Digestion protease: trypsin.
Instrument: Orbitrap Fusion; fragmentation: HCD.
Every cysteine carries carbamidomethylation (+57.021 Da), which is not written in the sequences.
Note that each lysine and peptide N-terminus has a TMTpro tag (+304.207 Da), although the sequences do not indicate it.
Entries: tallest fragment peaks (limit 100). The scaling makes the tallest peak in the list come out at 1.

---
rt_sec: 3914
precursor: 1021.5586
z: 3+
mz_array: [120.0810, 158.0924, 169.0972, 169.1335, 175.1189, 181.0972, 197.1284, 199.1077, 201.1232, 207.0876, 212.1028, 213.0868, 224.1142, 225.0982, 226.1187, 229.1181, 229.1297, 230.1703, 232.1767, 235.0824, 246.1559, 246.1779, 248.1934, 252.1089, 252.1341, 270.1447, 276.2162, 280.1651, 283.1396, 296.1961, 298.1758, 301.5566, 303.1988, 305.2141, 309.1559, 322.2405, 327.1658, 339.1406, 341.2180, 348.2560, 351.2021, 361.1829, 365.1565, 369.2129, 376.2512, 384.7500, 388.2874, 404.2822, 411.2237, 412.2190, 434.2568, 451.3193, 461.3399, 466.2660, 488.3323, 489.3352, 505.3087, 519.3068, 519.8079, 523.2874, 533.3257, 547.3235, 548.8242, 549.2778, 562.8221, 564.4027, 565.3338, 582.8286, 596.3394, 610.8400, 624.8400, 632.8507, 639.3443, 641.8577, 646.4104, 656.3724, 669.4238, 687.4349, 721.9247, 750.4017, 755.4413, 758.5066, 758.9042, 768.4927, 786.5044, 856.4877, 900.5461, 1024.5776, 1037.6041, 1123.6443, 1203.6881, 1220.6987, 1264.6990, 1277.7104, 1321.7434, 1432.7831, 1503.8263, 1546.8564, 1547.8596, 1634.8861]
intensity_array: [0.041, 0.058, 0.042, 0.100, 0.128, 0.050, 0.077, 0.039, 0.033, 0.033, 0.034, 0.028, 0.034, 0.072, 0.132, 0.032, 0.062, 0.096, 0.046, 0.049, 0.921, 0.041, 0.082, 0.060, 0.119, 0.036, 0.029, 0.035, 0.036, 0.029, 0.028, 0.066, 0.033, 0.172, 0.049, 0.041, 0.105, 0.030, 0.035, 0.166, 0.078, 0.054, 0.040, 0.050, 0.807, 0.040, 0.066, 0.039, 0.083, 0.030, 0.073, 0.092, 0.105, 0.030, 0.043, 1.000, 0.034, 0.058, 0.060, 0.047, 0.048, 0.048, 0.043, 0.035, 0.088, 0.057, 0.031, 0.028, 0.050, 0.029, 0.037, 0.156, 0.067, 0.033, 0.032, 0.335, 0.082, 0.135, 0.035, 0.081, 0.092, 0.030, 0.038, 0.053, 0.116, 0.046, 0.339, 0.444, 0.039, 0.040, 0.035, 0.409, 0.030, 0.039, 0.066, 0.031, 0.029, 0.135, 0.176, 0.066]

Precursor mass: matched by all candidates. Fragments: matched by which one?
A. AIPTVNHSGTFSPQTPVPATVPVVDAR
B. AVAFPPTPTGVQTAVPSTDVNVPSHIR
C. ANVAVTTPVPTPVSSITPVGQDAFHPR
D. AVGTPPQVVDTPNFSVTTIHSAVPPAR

A, AIPTVNHSGTFSPQTPVPATVPVVDAR. b and y ions matched: 23 for A, 2 for B, 2 for C and 3 for D.

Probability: 99%
Peak identities: 120.0810 is imm. F | 158.0924 is y1-NH3 | 169.0972 is int PA | 169.1335 is int PV-CO | 175.1189 is y1 | 181.0972 is y3++ | 197.1284 is int PV | 199.1077 is int PT | 201.1232 is int TV | 207.0876 is int HS-H2O | 224.1142 is int NH-CO | 225.0982 is int HS | 226.1187 is int PQ | 229.1297 is y2-NH3 | 246.1559 is y2 | 252.1089 is int NH | 252.1341 is int PAT-H2O | 270.1447 is int PAT | 280.1651 is y5++ | 296.1961 is int VPV | 298.1758 is int PTV | 305.2141 is intact tag | 309.1559 is int PQT-H2O | 327.1658 is int PQT | 339.1406 is int NHS | 348.2560 is a1 | 361.1829 is y3 | 369.2129 is int VPAT | 376.2512 is b1 | 411.2237 is int PVVD | 412.2190 is int PTVN | 461.3399 is a2 | 466.2660 is int PVPAT | 489.3352 is b2 | 519.3068 is b7++ | 519.8079 is b7++ isotope | 523.2874 is int PQTPV | 549.2778 is int PTVNH | 562.8221 is b8++ | 565.3338 is int PVPATV | 632.8507 is b10-H2O++ | 639.3443 is y6-NH3 | 641.8577 is b10++ | 656.3724 is y6 | 669.4238 is b4-H2O | 687.4349 is b4 | 755.4413 is y7 | 758.5066 is a5 | 758.9042 is b12++ | 768.4927 is b5-H2O | 786.5044 is b5 | 856.4877 is y8 | 900.5461 is b6 | 1024.5776 is y10 | 1037.6041 is b7 | 1123.6443 is y11 | 1220.6987 is y12 | 1264.6990 is b10-H2O | 1321.7434 is y13 | 1432.7831 is y14-NH3 | 1546.8564 is y15 | 1547.8596 is y15 isotope